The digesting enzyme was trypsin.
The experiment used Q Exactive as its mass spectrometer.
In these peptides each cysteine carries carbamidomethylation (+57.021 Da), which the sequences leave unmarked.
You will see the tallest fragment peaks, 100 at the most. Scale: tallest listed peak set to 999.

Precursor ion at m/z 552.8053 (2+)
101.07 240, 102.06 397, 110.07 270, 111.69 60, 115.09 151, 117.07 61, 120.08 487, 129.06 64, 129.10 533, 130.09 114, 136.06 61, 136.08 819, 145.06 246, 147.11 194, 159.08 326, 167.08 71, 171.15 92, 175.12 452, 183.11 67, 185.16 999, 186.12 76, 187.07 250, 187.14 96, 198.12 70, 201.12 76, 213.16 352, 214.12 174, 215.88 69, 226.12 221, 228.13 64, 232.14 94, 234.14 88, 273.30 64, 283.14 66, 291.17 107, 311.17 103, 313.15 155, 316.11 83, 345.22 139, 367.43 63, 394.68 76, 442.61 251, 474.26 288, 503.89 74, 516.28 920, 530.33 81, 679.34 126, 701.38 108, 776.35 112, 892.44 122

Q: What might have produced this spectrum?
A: VIVNYPQSGK - 0.99

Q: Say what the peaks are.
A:
* 101.07 = immonium Q
* 129.10 = y1-H2O
* 130.09 = y1-NH3
* 136.08 = immonium Y
* 147.11 = y1
* 185.16 = a2
* 186.12 = y2-H2O
* 213.16 = b2
* 291.17 = y3
* 313.15 = int PQS
* 516.28 = y5
* 679.34 = y6
* 776.35 = y7-NH3
* 892.44 = y8

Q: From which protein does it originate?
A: Outer membrane lipoprotein BamD-like domain-containing protein (HMPREF9195_01498, A0AA87TEJ1, Treponema medium), residues 157 to 166.

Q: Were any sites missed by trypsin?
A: None were missed.

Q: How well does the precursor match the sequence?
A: The m/z calculates to 552.8060, so the error is -1.3 ppm.